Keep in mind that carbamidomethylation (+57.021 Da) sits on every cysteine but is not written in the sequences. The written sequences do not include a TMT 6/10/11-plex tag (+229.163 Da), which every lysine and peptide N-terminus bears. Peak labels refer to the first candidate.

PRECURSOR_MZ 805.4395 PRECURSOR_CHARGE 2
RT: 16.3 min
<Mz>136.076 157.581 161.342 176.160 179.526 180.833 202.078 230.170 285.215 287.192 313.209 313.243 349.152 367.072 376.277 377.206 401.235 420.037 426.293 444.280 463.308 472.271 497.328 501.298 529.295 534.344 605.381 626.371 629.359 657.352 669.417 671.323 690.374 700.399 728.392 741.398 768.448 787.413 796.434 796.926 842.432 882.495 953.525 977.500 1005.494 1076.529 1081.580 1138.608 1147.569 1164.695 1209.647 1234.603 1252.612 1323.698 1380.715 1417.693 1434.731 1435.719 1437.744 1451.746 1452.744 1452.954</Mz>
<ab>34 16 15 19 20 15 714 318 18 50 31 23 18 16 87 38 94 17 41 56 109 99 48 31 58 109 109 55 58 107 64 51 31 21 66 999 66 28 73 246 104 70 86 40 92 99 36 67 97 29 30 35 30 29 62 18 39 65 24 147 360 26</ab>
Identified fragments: 376.28 (y1 +K), 463.31 (y2 +S), 534.34 (y3 +A), 605.38 (y4 +A), 768.45 (y5 +Y), 882.50 (y6 +N), 953.53 (y7 +A), 1081.58 (y8 +Q), 1138.61 (y9 +G), 1209.65 (y10 +A), 1323.70 (y11 +N), 287.19 (b1 +G), 401.24 (b2 +N), 472.27 (b3 +A), 529.30 (b4 +G), 657.35 (b5 +Q), 728.39 (b6 +A), 842.43 (b7 +N), 1005.49 (b8 +Y), 1076.53 (b9 +A), 1147.57 (b10 +A), 1234.60 (b11 +S), 444.28 (a3), 501.30 (a4), 629.36 (a5), 700.40 (a6), 977.50 (a8), 796.43 (p-H2O^2+), 796.93 (p-NH3^2+), 349.15 (int. ANY), 136.08 (Y immonium), 230.17 (cleaved tag)
Proposed sequence: GNAGQANYAASK
Match confidence: 0.99
PTMs: only the fixed ones | Formula: C63[13C]8H114N18[15N]2O22 | Monoisotopic mass: 1608.8626 Da | Explained intensity: 46% | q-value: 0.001 | Residues the ladder does not order: none

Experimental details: Organism: Chryseobacterium sp. P567. Sample conditions: strain: WX1; material: cells; time: 24 h; medium: doxycycline degradation medium. Enzyme used for proteolysis: trypsin. Acquisition: HCD on Orbitrap Exploris 480.